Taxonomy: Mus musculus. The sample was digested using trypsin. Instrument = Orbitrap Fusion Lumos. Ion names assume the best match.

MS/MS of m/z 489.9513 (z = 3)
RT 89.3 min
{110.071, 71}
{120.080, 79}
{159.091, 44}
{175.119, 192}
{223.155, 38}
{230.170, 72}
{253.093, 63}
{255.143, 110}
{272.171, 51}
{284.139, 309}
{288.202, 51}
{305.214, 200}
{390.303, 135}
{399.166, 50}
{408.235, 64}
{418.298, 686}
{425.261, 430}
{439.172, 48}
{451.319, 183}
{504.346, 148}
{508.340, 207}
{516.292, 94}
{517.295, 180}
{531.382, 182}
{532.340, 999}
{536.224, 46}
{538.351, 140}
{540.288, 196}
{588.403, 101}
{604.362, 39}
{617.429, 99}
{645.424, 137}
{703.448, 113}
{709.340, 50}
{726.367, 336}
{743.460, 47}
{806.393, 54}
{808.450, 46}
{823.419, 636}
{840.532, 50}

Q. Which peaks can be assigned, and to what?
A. 175.119 [y1 +R]; 288.202 [y2 +I]; 425.261 [y3 +H]; 540.288 [y4 +D]; 726.367 [y5 +W]; 823.419 [y6 +P]; 418.298 [b1 +[TMTpro]-L]; 532.340 [b2 +N]; 645.424 [b3 +I]; 408.235 [y3-NH3]; 709.340 [y5-NH3]; 806.393 [y6-NH3]; 390.303 [a1]; 504.346 [a2]; 617.429 [a3]; 253.093 [internal DH]; 284.139 [internal PW]; 399.166 [internal PWD]; 439.172 [internal WDH]; 536.224 [internal PWDH]; 110.071 [imm H]; 159.091 [imm W]; 305.214 [intact tag]

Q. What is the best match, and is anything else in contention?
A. [TMTpro]-LNIPWDHIR
Probability correct: 99%

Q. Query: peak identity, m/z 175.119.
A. m/z 175.119 = y1; the last residue (R), charge 1+.

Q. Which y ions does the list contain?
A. y1, y2, y3, y4, y5 and y6.

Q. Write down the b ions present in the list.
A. b1, b2 and b3.

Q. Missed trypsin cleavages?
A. Zero.